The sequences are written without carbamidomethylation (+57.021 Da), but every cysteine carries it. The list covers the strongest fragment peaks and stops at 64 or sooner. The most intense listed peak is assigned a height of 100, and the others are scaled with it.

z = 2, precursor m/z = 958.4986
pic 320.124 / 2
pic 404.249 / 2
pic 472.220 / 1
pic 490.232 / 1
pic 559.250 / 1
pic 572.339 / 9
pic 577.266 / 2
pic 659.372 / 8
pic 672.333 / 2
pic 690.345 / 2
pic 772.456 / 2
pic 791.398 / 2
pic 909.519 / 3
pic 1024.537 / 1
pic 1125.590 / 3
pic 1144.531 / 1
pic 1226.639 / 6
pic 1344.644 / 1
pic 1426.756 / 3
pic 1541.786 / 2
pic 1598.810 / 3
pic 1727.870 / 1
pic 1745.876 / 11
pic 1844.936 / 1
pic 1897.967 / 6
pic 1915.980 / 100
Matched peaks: 404.25 (y4); 572.34 (y6 +PA); 659.37 (y7 +S); 772.46 (y8 +I); 909.52 (y9 +H); 1024.54 (y10 +D); 1125.59 (y11 +T); 1226.64 (y12 +T); 1426.76 (y14 +SI); 1541.79 (y15 +D); 1598.81 (y16 +G); 1745.88 (y17 +F); 1844.94 (y18 +V); 490.23 (b5); 577.27 (b6 +S); 690.35 (b7 +I); 791.40 (b8 +T); 1144.53 (b11 +TDH); 1344.64 (b13 +IS); 1727.87 (y17-H2O); 472.22 (b5-H2O); 559.25 (b6-H2O); 672.33 (b7-H2O); 1915.98 (p); 320.12 (int FGD)
Leading candidate: AVFGDSITTDHISPAGSIK (prob. 99%)
Modifications: none | Elemental formula: C84H134N22O29 | Calculated monoisotopic mass: 1914.9687 Da | Mass error: +7.3 ppm | Intensity explained: 97% | Bond coverage: 14 of 18 | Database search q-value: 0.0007 | Protein match: Aconitate hydratase (acnA, A0A0H3CE29) | Location: 668-686 | Cleavage: one end was not made by the enzyme

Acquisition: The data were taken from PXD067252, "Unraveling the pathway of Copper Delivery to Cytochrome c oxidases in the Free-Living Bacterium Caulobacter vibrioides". The biological material was derived from Caulobacter vibrioides NA1000. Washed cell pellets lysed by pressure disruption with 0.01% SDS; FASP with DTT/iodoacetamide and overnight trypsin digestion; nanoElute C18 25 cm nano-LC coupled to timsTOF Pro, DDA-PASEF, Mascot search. Recorded for this sample: strain: NA1000; material: whole cells. Protease for the digest: trypsin. Instrument | timsTOF Pro.